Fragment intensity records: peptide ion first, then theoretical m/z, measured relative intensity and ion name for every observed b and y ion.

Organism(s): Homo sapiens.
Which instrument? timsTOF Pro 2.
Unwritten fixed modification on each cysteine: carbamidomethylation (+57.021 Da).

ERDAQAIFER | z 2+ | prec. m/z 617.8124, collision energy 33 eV
286.15 609 b2
304.16 524 y2
401.18 658 b3
451.23 999 y3
472.22 560 b4
564.31 670 y4
600.27 134 b5
635.35 853 y5
671.31 621 b6
763.41 134 y6
784.39 317 b7
834.45 122 y7
931.46 134 b8
949.47 792 y8
1060.51 402 b9

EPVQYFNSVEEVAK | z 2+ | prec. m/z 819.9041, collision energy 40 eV
317.22 557 y3
326.17 393 b3
446.26 410 y4
454.23 622 b4
617.29 180 b5
674.37 999 y6
761.40 213 y7
764.36 213 b6
875.45 410 y8
878.40 197 b7
1022.52 360 y9
1185.58 164 y10

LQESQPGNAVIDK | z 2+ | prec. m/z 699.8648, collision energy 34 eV
242.15 566 b2
262.14 719 y2
371.19 463 b3
375.22 372 y3
458.22 274 b4
474.29 73 y4
545.33 158 y5
586.28 548 b5
659.37 323 y6
683.34 305 b6
716.39 171 y7
813.45 999 y8
854.40 165 b8
941.51 61 y9
1028.54 67 y10
1157.58 299 y11

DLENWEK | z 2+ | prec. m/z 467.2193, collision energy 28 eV
276.16 297 y2
358.16 156 b3
462.23 114 y3
472.20 213 b4
576.28 755 y4
705.32 999 y5
818.40 229 y6

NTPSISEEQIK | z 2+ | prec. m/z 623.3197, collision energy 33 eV
216.10 384 b2
260.20 461 y2
388.26 549 y3
400.18 395 b4
513.27 121 b5
517.30 263 y4
600.30 110 b6
646.34 220 y5
733.37 999 y6
846.46 439 y7
933.49 538 y8
1030.54 692 y9
1131.59 110 y10

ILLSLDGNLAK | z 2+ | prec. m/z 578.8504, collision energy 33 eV
227.18 288 b2
331.23 233 y3
340.26 460 b3
427.29 141 b4
445.28 239 y4
502.30 588 y5
617.33 662 y6
730.41 405 y7
817.44 999 y8
826.47 74 b8
930.53 539 y9
1043.61 129 y10

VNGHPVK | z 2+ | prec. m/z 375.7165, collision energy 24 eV
343.23 666 y3
408.20 789 b4
480.29 444 y4
505.25 296 b5
537.31 950 y5
604.32 321 b6
651.36 999 y6

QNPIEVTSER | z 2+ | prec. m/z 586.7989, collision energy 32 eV
243.11 259 b2
340.16 133 b3
391.19 373 y3
453.25 341 b4
492.24 474 y4
591.31 999 y5
720.35 455 y6
833.44 209 y7
930.49 519 y8

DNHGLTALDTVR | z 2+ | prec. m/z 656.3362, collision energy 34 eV
274.19 255 y2
367.14 333 b3
375.24 325 y3
424.16 999 b4
490.26 39 y4
537.24 533 b5
603.35 110 y5
638.29 235 b6
674.38 357 y6
709.33 200 b7
775.43 576 y7
822.41 204 b8
888.51 149 y8
937.44 184 b9
945.54 415 y9
1082.60 78 y10
1137.55 94 b11

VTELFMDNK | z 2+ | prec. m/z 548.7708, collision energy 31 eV
261.16 440 y2
330.17 216 b3
376.18 365 y3
443.25 283 b4
507.22 425 y4
654.29 939 y5
767.38 999 y6
896.42 343 y7
997.47 380 y8

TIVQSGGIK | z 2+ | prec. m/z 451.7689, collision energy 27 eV
215.14 63 b2
260.20 67 y2
374.24 112 y4
461.27 125 y5
589.33 221 y6
688.40 999 y7
801.48 24 y8

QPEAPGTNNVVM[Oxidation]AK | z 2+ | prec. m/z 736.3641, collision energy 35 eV
218.15 999 y2
355.16 448 b3
365.19 723 y3
426.20 224 b4
464.25 258 y4
563.32 207 y5
677.37 362 y6
892.46 500 y8
1046.53 396 y10
1117.57 190 y11

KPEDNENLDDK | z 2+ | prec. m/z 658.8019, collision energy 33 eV
262.14 880 y2
355.20 711 b3
377.17 999 y3
470.22 559 b4
490.25 440 y4
713.31 728 b6
847.38 423 y7
940.44 406 b8
962.41 390 y8
1055.46 169 b9
1170.49 372 b10